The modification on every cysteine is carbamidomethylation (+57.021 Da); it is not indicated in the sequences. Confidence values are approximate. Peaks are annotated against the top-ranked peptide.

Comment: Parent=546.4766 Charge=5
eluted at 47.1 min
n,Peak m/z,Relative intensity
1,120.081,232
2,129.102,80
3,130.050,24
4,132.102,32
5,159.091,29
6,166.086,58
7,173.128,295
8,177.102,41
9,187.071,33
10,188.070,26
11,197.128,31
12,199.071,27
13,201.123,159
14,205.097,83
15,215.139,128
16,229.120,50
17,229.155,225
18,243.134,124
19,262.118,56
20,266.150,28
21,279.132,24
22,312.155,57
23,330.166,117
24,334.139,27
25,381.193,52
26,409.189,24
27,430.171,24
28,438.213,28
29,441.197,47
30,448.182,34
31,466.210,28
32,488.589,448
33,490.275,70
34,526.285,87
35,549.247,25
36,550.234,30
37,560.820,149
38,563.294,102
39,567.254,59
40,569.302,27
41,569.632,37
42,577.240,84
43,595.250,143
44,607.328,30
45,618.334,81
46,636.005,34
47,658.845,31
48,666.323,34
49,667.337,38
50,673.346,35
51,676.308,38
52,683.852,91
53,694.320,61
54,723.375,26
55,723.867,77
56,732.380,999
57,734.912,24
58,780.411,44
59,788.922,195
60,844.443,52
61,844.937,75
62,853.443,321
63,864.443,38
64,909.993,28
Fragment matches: 166.086 = y1, 560.820 = y9(2+), 618.334 = y10(2+), 683.852 = y11(2+), 732.380 = y12(2+), 488.589 = y12(3+), 788.922 = y13(2+), 526.285 = y13(3+), 853.443 = y14(2+), 569.302 = y14(3+), 909.993 = y15(2+), 636.005 = y16(3+), 205.097 = b2, 262.118 = b3, 409.189 = b4, 466.210 = b5, 595.250 = b6, 694.320 = b7, 723.375 = y12-H2O(2+), 723.867 = y12-NH3(2+), 780.411 = y13-NH3(2+), 844.443 = y14-H2O(2+), 844.937 = y14-NH3(2+), 577.240 = b6-H2O, 676.308 = b7-H2O, 177.102 = a2, 381.193 = a4, 438.213 = a5, 567.254 = a6, 666.323 = a7, 173.128 = internal SI-CO, 187.071 = internal GE, 201.123 = internal SI, 215.139 = internal IE-CO, 229.120 = internal EV, 243.134 = internal IE, 312.155 = internal ESI-H2O, 330.166 = internal ESI, 334.139 = internal FGE, 120.081 = imm F, 569.632 = y14(3+) iso1
Leading candidate: FGGFGEVESIELPMDNKTNKRRGF (99%)
Formula: C120H186N34O37S
Error: +1.0 ppm
Matched intensity: 82%
Backbone bonds with an ion: 15 of 23
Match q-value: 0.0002
Protein match: Heterogeneous nuclear ribonucleoprotein D0 (HNRNPD, Q14103)
Position in protein: 202-225
Protein's organism: Homo sapiens
Measured neutral mass: 2727.347 Da

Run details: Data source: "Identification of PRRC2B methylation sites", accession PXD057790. The sample derives from Homo sapiens. The study asks whether arginines in the RG-rich regions of the human RNA-binding protein PRRC2B are methylated. HA-tagged PRRC2B was immunoprecipitated from transfected HEK 293T cells, digested with chymotrypsin and analysed by LC-MS/MS to map methylated arginines. Recorded for this sample: strain: HEK 293T; extract: chymotrypsin digest. Enzyme: chymotrypsin. How were the spectra acquired? On Q Exactive, using HCD.